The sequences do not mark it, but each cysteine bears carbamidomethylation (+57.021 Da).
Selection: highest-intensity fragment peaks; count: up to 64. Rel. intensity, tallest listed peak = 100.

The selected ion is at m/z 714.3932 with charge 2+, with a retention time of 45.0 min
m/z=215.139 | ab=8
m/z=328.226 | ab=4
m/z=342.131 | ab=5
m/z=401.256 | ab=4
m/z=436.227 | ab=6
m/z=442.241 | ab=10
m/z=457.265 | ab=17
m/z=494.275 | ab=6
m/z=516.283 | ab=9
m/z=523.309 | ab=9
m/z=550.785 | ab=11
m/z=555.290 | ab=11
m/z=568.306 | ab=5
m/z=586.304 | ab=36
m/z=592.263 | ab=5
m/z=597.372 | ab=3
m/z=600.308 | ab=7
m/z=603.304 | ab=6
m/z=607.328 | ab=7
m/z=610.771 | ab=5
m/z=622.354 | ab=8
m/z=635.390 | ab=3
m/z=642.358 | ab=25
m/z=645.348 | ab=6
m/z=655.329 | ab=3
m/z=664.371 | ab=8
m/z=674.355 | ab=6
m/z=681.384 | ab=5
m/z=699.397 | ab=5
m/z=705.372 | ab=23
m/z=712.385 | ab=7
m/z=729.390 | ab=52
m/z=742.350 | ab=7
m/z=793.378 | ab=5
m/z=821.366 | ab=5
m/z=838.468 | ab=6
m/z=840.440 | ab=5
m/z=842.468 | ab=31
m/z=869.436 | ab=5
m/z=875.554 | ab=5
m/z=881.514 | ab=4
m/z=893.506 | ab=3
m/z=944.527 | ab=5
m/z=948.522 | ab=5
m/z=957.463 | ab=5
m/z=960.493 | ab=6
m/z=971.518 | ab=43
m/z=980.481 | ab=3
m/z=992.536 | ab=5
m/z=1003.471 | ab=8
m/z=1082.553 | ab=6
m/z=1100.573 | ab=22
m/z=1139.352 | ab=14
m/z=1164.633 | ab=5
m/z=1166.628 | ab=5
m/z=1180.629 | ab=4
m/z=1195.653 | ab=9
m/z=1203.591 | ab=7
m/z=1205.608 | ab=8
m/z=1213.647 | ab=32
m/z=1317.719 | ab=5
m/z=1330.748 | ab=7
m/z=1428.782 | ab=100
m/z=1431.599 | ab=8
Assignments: 729.39 [y7] | 971.52 [y9] | 586.30 [b5] | 1213.65 [y11] | 842.47 [y8] | 642.36 [y6] | 1100.57 [y10] | 457.27 [b4] | 550.79 [y10^2] | 442.24 [y4] | 1195.65 [y11-18] | 215.14 [b2] | 607.33 [y11^2] | 1082.55 [y10-18] | 681.38 [b6-18] | 568.31 [b5-18] | 699.40 [b6] | 328.23 [b3]
Putative peptide: TLIEELSSLAHSK - secure, 99%
Modified residues: none; Elemental formula: C62H106N16O22; Calculated mass: 1426.7668 Da; Protein match: Predicted oxidoreductase (SAMN05444388_102144, A0A1M5ILV3); Species: Flavobacterium johnsoniae; Neutral mass: 1426.772 Da

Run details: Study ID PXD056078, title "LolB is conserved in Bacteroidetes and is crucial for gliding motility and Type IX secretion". The sample originates from Flavobacterium johnsoniae. Digestion of the proteins employed trypsin. The mass spectrometer was timsTOF Pro.